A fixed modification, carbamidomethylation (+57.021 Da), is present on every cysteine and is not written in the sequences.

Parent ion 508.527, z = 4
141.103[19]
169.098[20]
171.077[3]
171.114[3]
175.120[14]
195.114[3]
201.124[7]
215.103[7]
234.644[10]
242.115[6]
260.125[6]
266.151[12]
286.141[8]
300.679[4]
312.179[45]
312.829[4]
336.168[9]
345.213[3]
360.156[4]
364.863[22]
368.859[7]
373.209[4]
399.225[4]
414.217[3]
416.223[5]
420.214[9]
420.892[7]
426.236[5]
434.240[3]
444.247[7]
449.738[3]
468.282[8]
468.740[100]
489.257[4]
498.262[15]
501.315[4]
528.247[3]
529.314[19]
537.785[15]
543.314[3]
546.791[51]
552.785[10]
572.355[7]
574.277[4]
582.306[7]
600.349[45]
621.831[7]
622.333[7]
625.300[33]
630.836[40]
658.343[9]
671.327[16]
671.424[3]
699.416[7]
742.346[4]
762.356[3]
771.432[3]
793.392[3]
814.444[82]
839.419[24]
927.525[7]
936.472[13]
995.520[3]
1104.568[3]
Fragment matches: 141.103 -> int(PA-CO), 169.098 -> int(PA), 171.114 -> int(AV), 175.120 -> y1+, 195.114 -> int(PP), 215.103 -> int(VD), 242.115 -> int(TSA-H2O), 260.125 -> int(TSA), 266.151 -> int(PAP), 286.141 -> int(AVD), 300.679 -> b6++, 312.179 -> y2+, 312.829 -> y8+++, 336.168 -> y5++, 360.156 -> int(PFD), 368.859 -> y10+++, 373.209 -> int(TSAL), 399.225 -> int(LAVD), 416.223 -> b4+, 420.214 -> y7++, 434.240 -> int(PAPPA), 468.740 -> y8++, 501.315 -> a5+, 528.247 -> int(PAPFD), 529.314 -> b5+, 552.785 -> y10++, 572.355 -> a6+, 574.277 -> y4+, 600.349 -> b6+, 625.300 -> int(PPAPFD), 671.327 -> y5+, 671.424 -> a7+, 699.416 -> b7+, 814.444 -> b8+, 839.419 -> y7+, 927.525 -> b9+, 936.472 -> y8+, 1104.568 -> y10+
Best candidate: RTSALAVDIPAPPAPFDHR 0.99
Elemental formula: C91H143N27O26; Theoretical neutral mass: 2030.0698 Da; Share of listed intensity explained: 69%; Backbone bonds with an ion: 12 of 18; From protein: Myosin light chain kinase family member 4 (MYLK4, Q86YV6); Organism: Homo sapiens; Measured neutral mass: 2030.079 Da; Residues the ladder does not order: R1-A4, P10-A11, P13-A14, F16-D17

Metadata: The sample was taken from Homo sapiens. For digestion, trypsin was used. The peptide ions were fragmented by HCD.